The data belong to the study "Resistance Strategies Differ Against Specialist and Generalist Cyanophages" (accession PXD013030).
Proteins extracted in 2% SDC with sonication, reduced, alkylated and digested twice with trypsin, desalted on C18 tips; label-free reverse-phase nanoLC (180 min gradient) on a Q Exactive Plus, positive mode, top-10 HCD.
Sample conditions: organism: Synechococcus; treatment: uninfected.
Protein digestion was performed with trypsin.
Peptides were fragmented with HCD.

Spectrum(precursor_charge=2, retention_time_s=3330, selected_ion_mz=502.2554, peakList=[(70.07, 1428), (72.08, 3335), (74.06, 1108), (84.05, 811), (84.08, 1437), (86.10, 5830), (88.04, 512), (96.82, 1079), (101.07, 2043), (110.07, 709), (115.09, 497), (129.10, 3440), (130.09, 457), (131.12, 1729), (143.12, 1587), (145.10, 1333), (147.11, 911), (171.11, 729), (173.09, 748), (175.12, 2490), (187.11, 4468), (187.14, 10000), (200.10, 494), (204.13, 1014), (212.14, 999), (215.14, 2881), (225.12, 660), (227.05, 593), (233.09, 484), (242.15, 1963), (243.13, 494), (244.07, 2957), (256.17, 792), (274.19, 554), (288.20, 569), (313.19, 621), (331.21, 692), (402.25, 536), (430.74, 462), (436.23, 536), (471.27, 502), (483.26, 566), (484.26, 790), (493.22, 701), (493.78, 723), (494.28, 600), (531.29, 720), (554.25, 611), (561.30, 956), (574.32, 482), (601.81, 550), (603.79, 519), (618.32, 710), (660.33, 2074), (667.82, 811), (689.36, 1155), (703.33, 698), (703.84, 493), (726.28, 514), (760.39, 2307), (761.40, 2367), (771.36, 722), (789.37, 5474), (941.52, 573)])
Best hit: TLEEEQVR - 0.99
Modifications: none
Chemical formula: C41H70N12O17
Intensity explained: 43%
Backbone bonds with an ion: 6 of 7
Precursor neutral mass: 1002.496 Da
Residues the ladder does not order: T1-L2
Fragment assignments:
ion	m/z
V immonium	72.08
a1+	74.06
E-H2O immonium	84.05
L/I immonium	86.10
Q immonium	101.07
y1+	175.12
a2+	187.14
b2+	215.14
y2+	274.19
y3+	402.25
y4+	531.29
y5+	660.33
y6-H2O+	771.36
y6+	789.37
Probable co-eluting peptide: LQAAGVESAR [z=2] - b2+ 242.15, b3+ 313.19, y5+ 561.30, y6+ 618.32, y7+ 689.36, y8+ 760.39